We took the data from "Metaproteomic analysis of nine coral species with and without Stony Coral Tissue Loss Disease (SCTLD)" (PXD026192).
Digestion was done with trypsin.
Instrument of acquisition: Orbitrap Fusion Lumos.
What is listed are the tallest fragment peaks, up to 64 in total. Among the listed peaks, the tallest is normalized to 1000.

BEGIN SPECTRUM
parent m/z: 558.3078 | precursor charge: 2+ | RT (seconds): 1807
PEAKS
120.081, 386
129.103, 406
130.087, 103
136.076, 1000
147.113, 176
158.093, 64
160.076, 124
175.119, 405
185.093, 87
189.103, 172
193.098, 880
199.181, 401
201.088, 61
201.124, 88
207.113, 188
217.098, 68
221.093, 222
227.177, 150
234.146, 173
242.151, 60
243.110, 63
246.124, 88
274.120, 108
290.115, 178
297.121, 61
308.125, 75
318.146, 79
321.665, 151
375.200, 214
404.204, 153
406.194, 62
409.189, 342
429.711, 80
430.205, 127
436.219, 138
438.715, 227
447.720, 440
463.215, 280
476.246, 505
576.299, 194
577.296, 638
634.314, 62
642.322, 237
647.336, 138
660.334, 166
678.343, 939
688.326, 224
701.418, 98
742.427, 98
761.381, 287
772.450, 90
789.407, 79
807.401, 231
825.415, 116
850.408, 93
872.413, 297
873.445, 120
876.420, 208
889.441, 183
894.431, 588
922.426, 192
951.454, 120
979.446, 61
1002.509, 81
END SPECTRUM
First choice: LLQNALGGN(deam)SK
Certainty: 95%
Close rivals: none
Modified residues: deamidation on N9
Molecular formula: C47H82N14O17
Calculated monoisotopic mass: 1114.5982 Da
Explained intensity: 21%
Backbone bonds with an ion: 8 of 10
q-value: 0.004
Order not fixed by the main ion series: G8-N9
Ions assigned: 129.103 = y1-H2O; 199.181 = a2; 872.413 = y9-NH3; 761.381 = y8; 463.215 = y5; 576.299 = y6; 889.441 = y9; 147.113 = y1; 234.146 = y2; 227.177 = b2; 647.336 = y7; 436.219 = y9-H2O²⁺; 130.087 = y1-NH3; 406.194 = y4